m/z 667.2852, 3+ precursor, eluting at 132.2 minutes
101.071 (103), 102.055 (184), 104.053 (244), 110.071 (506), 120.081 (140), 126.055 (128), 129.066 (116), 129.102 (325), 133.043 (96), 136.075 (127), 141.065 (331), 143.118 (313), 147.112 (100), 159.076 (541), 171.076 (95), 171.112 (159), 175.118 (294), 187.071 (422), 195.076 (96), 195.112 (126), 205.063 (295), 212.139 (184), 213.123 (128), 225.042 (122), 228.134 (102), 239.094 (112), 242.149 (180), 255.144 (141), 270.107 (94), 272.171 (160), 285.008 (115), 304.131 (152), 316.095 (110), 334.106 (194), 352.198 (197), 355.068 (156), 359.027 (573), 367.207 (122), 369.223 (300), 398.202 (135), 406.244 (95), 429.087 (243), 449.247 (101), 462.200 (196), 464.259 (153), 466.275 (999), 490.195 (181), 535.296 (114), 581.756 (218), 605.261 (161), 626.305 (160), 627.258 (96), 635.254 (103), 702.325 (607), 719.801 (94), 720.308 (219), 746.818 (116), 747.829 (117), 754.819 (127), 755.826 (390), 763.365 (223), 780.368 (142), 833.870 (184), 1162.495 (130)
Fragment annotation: no ion series assigned
Possible sequences: unknown

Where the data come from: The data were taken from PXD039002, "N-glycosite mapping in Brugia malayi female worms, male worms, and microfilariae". In terms of species, the sample is from Brugia malayi. Sample details: material: whole worms; time: adult male; treatment: PNGase F deglycosylation in 18O water; extract: total tryptic peptides (no enrichment). Proteolytic enzyme: trypsin. Measurements were performed with Q Exactive as the instrument.